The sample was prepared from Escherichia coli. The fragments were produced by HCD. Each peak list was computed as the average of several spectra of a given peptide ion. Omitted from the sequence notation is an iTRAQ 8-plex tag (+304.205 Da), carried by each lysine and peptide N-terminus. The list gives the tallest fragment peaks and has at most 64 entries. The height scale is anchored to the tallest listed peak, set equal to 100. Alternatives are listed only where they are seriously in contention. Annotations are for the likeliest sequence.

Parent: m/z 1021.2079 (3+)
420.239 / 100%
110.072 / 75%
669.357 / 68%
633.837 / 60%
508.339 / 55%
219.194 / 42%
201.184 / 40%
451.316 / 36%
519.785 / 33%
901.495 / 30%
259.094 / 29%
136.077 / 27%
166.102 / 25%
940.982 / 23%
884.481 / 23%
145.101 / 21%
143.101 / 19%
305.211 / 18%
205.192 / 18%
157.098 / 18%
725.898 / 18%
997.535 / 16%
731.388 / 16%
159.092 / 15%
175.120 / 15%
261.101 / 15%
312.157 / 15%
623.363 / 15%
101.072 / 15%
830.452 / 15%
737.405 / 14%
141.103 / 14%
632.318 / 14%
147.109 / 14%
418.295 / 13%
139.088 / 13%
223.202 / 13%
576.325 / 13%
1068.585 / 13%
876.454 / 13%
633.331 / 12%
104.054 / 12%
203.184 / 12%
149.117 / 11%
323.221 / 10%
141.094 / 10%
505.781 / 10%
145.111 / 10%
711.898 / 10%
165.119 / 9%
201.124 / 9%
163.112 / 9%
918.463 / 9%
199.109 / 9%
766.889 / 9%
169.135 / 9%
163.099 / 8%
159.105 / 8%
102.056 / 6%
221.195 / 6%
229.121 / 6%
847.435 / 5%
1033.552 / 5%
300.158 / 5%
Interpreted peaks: 420.239 b1+ | 110.072 imm. H | 669.357 b10++ | 633.837 b9++ | 508.339 y2+ | 451.316 y1+ | 519.785 b7++ | 901.495 b6+ | 940.982 b14++ | 884.481 y5+ | 305.211 cleaved tag | 725.898 b11++ | 997.535 y6+ | 731.388 b4+ | 159.092 imm. W | 312.157 int PDV | 623.363 y3+ | 830.452 b5+ | 737.405 y4+ | 632.318 b3+ | 576.325 b8++ | 1068.585 y7+ | 876.454 b13++ | 201.124 int ID-CO | 102.056 imm. E | 229.121 int ID | 300.158 int IDA
Ranked matches: {"DPDVVAHIDAIWDELAIFNN[+0.9840]GK": "99%"}
Theoretical neutral mass: 3060.6018 Da; Explained intensity: 57%; Bonds covered: 19 of 21; Protein: 3-octaprenyl-4-hydroxybenzoate carboxy-lyase (ubiD, P0AAB4); Position in protein: 474-495; Taxon: Escherichia coli